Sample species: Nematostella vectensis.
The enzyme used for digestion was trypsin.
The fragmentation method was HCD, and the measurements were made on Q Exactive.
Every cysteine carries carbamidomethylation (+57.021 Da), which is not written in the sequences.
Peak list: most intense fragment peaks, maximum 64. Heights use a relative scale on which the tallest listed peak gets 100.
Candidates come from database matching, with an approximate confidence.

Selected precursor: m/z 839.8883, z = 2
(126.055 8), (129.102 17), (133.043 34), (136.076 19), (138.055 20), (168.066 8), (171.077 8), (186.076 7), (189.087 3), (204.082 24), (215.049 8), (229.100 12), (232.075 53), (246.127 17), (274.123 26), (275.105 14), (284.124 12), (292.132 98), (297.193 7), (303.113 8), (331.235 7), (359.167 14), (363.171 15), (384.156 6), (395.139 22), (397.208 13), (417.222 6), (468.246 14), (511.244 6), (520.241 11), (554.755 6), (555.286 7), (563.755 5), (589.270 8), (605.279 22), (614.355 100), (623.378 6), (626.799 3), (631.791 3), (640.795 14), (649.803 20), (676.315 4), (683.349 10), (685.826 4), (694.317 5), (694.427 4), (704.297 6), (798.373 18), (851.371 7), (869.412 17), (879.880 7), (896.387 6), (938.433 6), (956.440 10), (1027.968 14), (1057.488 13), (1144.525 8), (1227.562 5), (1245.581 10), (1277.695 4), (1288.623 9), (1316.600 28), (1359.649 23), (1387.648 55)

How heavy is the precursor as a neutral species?
1677.762 Da, calculated as (m/z − 1.00728) × 2.

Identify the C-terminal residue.
L/I = leucine or isoleucine.

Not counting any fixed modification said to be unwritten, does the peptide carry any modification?
Negative.

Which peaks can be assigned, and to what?
292.13 -> y2; 1387.65 -> b14; 133.04 -> imm(C(cam)); 1316.60 -> b13; 274.12 -> y2-H2O; 1359.65 -> a14; 649.80 -> b13-H2O^2; 798.37 -> b7; 869.41 -> b8; 363.17 -> y3; 359.17 -> b3; 1057.49 -> b10; 520.24 -> b10-H2O^2; 1245.58 -> b12; 956.44 -> b9; 683.35 -> b6; 1144.53 -> b11; 303.11 -> internal-AAC; 555.29 -> b5; 938.43 -> b9-H2O; 563.76 -> b11-H2O^2; 1227.56 -> b12-H2O; 694.32 -> b14^2

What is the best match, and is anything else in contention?
SDRPVQDASTSTAACI
Match confidence: 99%

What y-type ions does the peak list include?
y2 and y3.

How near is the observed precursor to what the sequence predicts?
The deviation from the calculated m/z of 839.8887 is -0.5 ppm.